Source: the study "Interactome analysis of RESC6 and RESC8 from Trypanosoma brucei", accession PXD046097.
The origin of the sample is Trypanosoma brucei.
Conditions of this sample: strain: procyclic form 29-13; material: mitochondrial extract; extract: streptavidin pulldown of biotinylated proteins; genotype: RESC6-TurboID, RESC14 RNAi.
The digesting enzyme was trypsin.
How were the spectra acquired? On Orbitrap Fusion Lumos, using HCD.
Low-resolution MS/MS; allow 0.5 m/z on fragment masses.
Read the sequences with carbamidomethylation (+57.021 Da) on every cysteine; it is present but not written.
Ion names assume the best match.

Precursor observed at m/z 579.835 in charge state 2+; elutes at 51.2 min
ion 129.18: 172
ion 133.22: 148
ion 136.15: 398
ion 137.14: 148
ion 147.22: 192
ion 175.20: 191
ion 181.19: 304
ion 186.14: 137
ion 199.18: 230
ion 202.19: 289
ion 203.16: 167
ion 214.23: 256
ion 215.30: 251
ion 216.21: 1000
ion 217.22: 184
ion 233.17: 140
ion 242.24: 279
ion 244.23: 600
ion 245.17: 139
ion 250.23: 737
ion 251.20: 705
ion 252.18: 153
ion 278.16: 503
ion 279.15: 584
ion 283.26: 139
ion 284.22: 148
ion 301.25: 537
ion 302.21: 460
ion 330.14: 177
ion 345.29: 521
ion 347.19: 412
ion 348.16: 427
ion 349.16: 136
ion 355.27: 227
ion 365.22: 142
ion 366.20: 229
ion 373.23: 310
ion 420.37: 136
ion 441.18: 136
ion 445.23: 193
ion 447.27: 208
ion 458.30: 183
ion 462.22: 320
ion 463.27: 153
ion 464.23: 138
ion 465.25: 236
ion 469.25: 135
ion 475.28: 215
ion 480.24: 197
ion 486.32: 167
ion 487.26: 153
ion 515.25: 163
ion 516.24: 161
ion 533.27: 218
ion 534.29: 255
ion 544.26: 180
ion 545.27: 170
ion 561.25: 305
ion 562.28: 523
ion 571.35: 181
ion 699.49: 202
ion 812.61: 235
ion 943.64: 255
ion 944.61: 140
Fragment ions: 216.21 -> b2, 244.23 -> y2, 345.29 -> y3, 347.19 -> b3, 943.64 -> y8, 812.61 -> y7, 199.18 -> b2-NH3, 699.49 -> y6, 147.22 -> y1, 458.30 -> y4, 330.14 -> b3-NH3, 129.18 -> y1-H2O, 944.61 -> y8 isotope
Top candidate: SQMLQLITPK (0.99)
Calculated monoisotopic mass: 1157.6478 Da; Bond coverage: 7 of 9; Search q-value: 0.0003; Order taken from the database: S1-Q2, Q5-L6